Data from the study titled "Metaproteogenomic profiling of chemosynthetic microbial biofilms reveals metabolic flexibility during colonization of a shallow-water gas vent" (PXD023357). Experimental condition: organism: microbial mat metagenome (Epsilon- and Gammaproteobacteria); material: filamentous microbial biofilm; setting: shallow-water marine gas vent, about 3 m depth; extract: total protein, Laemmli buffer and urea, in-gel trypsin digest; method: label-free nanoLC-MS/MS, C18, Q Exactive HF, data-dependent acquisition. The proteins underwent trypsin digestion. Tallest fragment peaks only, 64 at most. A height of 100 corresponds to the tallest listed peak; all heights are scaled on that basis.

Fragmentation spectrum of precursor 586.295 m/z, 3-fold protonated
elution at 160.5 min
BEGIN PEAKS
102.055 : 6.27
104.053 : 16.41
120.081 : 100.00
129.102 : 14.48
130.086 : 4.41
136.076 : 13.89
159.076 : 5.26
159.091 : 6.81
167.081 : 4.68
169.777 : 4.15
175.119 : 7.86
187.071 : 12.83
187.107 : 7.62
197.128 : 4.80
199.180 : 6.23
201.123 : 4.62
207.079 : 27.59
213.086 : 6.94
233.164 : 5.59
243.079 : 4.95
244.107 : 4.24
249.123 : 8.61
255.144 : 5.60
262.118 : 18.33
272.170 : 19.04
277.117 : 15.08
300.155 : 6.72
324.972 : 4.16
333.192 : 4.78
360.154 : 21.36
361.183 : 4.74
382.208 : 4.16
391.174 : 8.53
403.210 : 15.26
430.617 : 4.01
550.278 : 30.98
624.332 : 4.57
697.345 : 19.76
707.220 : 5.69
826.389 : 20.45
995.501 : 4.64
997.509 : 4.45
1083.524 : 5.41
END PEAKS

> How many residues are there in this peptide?
Its length is 16 residues.

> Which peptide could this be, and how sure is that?
GGFVVDVSGLEFFMPR
ID confidence: near certain

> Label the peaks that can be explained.
102.055 [imm. E], 104.053 [imm. M], 120.081 [imm. F], 175.119 [y1], 187.107 [internal VS], 244.107 [b3-18], 249.123 [internal EF-28], 255.144 [y2-17], 262.118 [b3], 272.170 [y2], 277.117 [internal EF], 300.155 [internal GLE], 333.192 [a4], 361.183 [b4], 403.210 [y3], 550.278 [y4], 697.345 [y5], 826.389 [y6], 1083.524 [y9]

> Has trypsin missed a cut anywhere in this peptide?
None were missed.

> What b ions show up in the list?
b3 and b4.

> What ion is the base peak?
Ion: imm. F. m/z: 120.081. Corresponds to the immonium ion of phenylalanine.